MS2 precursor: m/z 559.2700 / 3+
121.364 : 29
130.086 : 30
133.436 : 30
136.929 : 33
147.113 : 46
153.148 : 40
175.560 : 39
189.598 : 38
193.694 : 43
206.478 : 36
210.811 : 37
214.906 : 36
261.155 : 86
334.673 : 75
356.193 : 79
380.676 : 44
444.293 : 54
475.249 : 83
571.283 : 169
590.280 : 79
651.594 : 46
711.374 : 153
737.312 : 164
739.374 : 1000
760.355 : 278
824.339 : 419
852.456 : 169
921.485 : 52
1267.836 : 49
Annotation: y1 = 147.113, y3 = 261.155, y5 = 475.249, y6 = 590.280, y7 = 737.312, y8 = 824.339, y14^2+ = 760.355, b5 = 571.283, b6^2+ = 334.673, b7 = 739.374, b8 = 852.456, y1-NH3 = 130.086, b9-H2O = 921.485, a7 = 711.374
Candidate peptides:
1. VGREEPAISM(+15.99)DVN(+0.98)GGK	0.95
Molecular formula: C68H114N20O27S
Calculated monoisotopic mass: 1674.7883 Da
Explained intensity: 82%
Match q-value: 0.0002
Order not fixed by the main ion series: V1-G2, R3-E5, V12-N13

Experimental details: Species in the dataset: Spodoptera frugiperda and Trichoplusia ni. Conditions of this sample: strain: High Five; material: cells; extract: tryptic peptides, high pH reversed-phase prefractionated; method: MaxQuant Andromeda peak list, HCD FTMS. The sample was digested using trypsin. Processing: isotope clusters collapsed and converted to charge 1; other peaks left as measured.